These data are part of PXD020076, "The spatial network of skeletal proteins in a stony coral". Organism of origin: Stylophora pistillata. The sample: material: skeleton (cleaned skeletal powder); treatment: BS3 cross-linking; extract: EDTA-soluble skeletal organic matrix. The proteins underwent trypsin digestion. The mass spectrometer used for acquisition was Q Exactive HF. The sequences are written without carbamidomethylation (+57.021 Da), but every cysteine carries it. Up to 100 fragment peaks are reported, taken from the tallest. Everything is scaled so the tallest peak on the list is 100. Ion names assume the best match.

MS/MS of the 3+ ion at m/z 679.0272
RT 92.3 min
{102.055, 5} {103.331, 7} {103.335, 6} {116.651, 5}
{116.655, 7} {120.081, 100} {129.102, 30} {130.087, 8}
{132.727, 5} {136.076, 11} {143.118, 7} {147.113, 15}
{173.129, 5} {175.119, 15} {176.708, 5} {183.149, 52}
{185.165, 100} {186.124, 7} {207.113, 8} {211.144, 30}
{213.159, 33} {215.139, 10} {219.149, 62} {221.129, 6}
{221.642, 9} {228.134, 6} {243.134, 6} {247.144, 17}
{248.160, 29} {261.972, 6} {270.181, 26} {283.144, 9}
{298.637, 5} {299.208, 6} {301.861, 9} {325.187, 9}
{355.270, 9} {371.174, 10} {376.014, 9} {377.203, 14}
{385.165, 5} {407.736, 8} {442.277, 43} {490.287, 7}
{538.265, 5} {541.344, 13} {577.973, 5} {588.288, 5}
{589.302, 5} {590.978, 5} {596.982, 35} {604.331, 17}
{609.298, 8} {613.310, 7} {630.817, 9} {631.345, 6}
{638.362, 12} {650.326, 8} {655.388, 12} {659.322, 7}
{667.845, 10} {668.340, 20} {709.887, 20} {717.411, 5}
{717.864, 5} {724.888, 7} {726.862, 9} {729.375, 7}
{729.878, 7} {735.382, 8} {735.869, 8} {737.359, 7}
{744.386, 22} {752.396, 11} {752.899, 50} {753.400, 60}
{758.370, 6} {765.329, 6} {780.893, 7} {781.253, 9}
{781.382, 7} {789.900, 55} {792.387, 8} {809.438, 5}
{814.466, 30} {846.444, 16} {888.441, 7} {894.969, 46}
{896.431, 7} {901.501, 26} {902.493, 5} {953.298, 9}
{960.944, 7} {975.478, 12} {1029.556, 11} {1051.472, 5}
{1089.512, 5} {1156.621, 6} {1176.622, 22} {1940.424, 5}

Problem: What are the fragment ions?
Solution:
y1 +K 147.113
y2 +T 248.160
y3 +E 377.203
y4 +I 490.287
y5 +N 604.331
y6 +I 717.411
y7 +P 814.466
y7++ 407.736
y8 +S 901.501
y9 +Q 1029.556
y10 +F 1176.622
y13++ +GGK 709.887
y14++ +C 789.900
y15++ +L 846.444
y16++ +P 894.969
y16+++ 596.982
b2 +VF 247.144
y1-H2O 129.102
y1-NH3 130.087
y14-H2O++ 780.893
y14-NH3++ 781.382
a2 219.149
int. PIN 325.187
int. PLC 371.174
int. PLCGGK 613.310
imm. E 102.055
imm. F 120.081

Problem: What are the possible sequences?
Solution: VFPLCGGKFQSPINIETK (prob. 99%)